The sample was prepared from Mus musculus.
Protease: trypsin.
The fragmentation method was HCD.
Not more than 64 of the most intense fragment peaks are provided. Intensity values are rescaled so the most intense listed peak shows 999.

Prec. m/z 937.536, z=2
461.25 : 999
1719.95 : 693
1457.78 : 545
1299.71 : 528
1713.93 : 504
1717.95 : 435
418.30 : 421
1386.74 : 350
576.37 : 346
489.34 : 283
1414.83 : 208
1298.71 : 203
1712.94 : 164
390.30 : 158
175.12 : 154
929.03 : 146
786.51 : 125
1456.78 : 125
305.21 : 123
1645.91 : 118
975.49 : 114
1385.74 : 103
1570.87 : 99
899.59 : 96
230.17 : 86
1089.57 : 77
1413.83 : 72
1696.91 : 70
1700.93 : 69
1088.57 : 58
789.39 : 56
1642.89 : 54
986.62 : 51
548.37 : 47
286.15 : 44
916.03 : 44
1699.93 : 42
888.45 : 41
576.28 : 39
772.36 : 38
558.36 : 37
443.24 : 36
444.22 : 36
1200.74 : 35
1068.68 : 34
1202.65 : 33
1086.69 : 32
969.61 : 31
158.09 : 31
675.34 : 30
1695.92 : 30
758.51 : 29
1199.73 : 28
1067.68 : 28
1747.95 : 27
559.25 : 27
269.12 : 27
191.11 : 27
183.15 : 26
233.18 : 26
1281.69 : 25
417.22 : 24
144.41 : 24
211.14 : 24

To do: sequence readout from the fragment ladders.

Precursor at m/z 937.536 and 2+, hence neutral mass 1873.057 Da.

y series (read from the C-terminus; start 19.018, water plus a proton):
y1 175.12: +156.10 = R
y ion 461.25: +286.13 = a gap (residues unknown)
y ion 576.28: +115.03 = D
y ion 675.34: +99.06 = V
y ion 789.39: +114.05 = N
y ion 888.45: +99.06 = V
y ion 975.49: +87.04 = S
y ion 1088.57: +113.08 = L/I
y ion 1298.71: +210.14 = possibly L/I + P (order not shown)
y ion 1385.74: +87.03 = S
y ion 1456.78: +71.04 = A
How far from the last y ion to MH+? 417.28 = L/I with the terminal +304.21

Reading the b ions from the N-terminus, with a proton (1.007) as the start:
b1 418.30: +417.29 = L/I with the terminal +304.21
b2 489.34: +71.04 = A
b3 576.37: +87.03 = S
b5 786.51: +210.14 = possibly L/I + P (order not shown)
b6 899.59: +113.08 = L/I
b7 986.62: +87.03 = S
b9 1199.73: +213.11 = possibly G + R, or N + V (order not shown)
b11 1413.83: +214.10 = possibly D + V (order not shown)

From these steps alone: (+304.21)-LAS[210.14]LSVNVD[286.13]R. Any L could be I.

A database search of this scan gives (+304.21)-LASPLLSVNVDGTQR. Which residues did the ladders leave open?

- PL: calculated 210.137, observed 210.14
- GTQ: calculated 286.128, observed 286.13
Its calculated mass is 1873.059 Da, and the precursor gives 1873.057.

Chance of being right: 99%
Peaks accounted for: 175.12 (y1); 461.25 (y4); 576.28 (y5); 675.34 (y6); 789.39 (y7); 888.45 (y8); 975.49 (y9); 1088.57 (y10); 1298.71 (y12); 1385.74 (y13); 1456.78 (y14); 418.30 (b1); 489.34 (b2); 576.37 (b3); 786.51 (b5); 899.59 (b6); 986.62 (b7); 1199.73 (b9); 1413.83 (b11); 158.09 (y1-NH3); 286.15 (y2-NH3); 443.24 (y4-H2O); 444.22 (y4-NH3); 559.25 (y5-NH3); 772.36 (y7-NH3); 558.36 (b3-H2O); 1067.68 (b8-H2O); 390.30 (a1); 548.37 (a3); 758.51 (a5); 183.15 (internal-PL-CO); 211.14 (internal-PL); 305.21 (tag ion); 1068.68 (b8-H2O iso1); 1089.57 (y10 iso1); 1200.74 (b9 iso1)